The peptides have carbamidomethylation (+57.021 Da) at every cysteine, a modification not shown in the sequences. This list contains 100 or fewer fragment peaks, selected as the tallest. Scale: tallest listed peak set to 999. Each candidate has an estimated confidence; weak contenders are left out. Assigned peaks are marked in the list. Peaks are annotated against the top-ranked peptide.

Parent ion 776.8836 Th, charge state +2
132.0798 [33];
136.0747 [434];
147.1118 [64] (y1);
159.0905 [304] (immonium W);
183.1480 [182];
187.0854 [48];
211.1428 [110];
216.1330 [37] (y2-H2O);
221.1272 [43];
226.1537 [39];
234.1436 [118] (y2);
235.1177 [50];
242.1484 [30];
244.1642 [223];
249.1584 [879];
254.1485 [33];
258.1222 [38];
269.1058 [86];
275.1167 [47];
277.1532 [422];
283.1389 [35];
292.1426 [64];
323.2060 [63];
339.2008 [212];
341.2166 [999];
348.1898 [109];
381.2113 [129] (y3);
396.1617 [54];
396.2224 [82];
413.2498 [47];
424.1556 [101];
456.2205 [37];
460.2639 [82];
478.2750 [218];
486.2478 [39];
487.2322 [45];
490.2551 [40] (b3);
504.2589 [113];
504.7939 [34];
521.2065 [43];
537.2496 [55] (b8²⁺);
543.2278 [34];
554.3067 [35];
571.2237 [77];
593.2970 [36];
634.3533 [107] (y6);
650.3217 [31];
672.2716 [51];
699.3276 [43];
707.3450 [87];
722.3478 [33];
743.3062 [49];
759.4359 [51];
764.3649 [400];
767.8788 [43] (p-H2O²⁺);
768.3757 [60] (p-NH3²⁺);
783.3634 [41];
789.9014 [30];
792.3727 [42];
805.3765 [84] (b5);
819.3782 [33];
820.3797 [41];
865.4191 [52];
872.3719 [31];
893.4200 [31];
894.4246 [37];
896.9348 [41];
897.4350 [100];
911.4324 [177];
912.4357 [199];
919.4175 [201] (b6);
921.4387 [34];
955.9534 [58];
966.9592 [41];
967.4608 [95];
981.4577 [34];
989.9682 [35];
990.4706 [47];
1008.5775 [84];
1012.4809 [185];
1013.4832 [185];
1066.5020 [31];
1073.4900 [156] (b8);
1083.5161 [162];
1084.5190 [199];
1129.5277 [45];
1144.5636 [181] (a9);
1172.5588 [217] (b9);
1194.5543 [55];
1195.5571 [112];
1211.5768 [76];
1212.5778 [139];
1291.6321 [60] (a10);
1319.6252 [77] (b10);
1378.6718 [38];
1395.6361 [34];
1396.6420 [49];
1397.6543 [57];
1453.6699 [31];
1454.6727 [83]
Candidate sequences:
1. RFWWENPGVFSK (99%)
Monoisotopic mass: 1551.7623 Da; Precursor error: -6.2 ppm; Share of listed intensity explained: 18%; Cleavage: one end was not made by the enzyme; Order not fixed by the main ion series: R1-W3, W4-E5, P7-G8

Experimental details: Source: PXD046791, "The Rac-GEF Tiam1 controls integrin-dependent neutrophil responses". The specimen is from Mus musculus. Sample conditions: material: neutrophils; treatment: fMLP; bait GST-Rac1-G15A; extract: GST-Rac1-G15A pull-down, high-pH reversed-phase fractions. Protein cleavage by trypsin. MS2 spectra: HCD, acquired on Orbitrap Fusion Lumos.